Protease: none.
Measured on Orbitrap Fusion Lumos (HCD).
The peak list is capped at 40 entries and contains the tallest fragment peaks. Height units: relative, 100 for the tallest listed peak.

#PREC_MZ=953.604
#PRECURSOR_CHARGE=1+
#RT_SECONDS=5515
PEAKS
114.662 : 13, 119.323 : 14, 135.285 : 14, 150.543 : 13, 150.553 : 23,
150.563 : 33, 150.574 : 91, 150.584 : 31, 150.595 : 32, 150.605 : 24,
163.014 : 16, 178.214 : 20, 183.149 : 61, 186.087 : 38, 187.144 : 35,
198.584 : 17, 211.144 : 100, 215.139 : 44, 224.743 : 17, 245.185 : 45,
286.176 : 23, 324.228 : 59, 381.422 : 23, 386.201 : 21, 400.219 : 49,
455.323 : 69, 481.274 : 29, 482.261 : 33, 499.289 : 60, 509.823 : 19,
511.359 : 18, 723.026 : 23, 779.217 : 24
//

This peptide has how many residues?
It contains 9 residues.

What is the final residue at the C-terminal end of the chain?
Leucine or isoleucine, i.e. L/I.

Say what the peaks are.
{"245.185": "y2 +LI", "455.323": "y4 +PI", "215.139": "b2 +TI", "286.176": "b3 +A", "400.219": "b4 +N", "499.289": "b5 +V", "481.274": "b5-H2O", "482.261": "b5-NH3", "187.144": "a2", "324.228": "int(PIL)"}

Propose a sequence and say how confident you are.
TIANVPILI 99%

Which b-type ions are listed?
b2, b3, b4 and b5.

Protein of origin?
Small COPII coat GTPase SAR1B (SAR1B, Q9Y6B6), residues 123 to 131.

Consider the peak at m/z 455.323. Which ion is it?
m/z 455.323 represents y4, namely the last 4 residues (PILI), charge 1+.